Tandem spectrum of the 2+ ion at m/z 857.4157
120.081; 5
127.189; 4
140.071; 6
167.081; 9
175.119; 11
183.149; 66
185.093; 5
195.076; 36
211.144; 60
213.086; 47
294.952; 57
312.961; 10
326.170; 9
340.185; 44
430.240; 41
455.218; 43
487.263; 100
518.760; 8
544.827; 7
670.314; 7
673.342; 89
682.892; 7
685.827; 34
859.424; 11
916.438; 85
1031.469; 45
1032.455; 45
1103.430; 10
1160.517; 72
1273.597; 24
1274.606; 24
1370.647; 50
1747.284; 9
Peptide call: ETLPLEDGWWGPGTR
P(correct): 99%
Could also be: none in contention
Modified residues: none | Formula: C78H112N20O24 | Precursor mass error: +0.6 ppm | Explained intensity: 75% | Neutral mass: 1712.817 Da | Stretches of unproven order: E1-L3, P12-T14
Peak annotations:
175.119 → y1 +R
430.240 → y4 +PGT
487.263 → y5 +G
673.342 → y6 +W
859.424 → y7 +W
916.438 → y8 +G
1031.469 → y9 +D
1160.517 → y10 +E
1273.597 → y11 +L
1370.647 → y12 +P
685.827 → y12^2
213.086 → b2-H2O
326.170 → b3-H2O
183.149 → LP-CO internal
211.144 → LP internal
340.185 → PLE internal
1274.606 → y11 13C

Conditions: The biological source of the sample is Homo sapiens. Peptides were fragmented with HCD.